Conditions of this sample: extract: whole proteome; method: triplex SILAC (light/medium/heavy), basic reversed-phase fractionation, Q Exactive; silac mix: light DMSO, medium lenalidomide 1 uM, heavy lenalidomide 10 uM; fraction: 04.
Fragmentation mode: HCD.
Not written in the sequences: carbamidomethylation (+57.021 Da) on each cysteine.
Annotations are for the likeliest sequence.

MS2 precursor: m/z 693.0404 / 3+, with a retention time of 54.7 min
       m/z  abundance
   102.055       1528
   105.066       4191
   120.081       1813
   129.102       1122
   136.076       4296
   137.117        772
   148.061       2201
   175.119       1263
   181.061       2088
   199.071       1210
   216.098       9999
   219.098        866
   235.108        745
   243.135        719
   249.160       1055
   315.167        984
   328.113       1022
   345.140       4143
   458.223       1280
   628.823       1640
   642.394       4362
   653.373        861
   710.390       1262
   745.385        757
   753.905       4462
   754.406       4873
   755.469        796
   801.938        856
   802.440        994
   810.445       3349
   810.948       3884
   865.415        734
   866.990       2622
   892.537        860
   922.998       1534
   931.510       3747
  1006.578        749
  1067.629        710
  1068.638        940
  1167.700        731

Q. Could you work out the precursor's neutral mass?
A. 2076.099 Da; that is (m/z − 1.00728) times 3.

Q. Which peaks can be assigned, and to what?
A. 175.119 y1 +R; 642.394 y5; 892.537 y7 +HL; 1006.578 y8 +N; 653.373 y11 2+ +GEL; 710.390 y12 2+ +N; 753.905 y13 2+ +S; 810.445 y14 2+ +L; 866.990 y15 2+ +L; 931.510 y16 2+ +E; 216.098 b2 +SQ; 345.140 b3 +E; 458.223 b4 +L; 745.385 y13-NH3 2+; 801.938 y14-NH3 2+; 922.998 y16-NH3 2+; 199.071 b2-NH3; 328.113 b3-NH3; 243.135 int(EL); 315.167 int(LSN); 102.055 imm(E); 754.406 y13 2+ isotope; 802.440 y14-NH3 2+ isotope; 810.948 y14 2+ isotope

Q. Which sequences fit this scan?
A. SQELLSNGELNHLPLKER
How sure: confident, 99%

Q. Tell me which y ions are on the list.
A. y1, y5, y7, y8, y11, y12, y13, y14, y15 and y16.

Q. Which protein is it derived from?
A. Nucleolar transcription factor 1 (UBTF, P17480), residues 579 to 596.

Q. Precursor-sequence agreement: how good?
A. Expected m/z 693.0394; deviation +1.4 ppm.

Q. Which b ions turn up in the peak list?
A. b2, b3 and b4.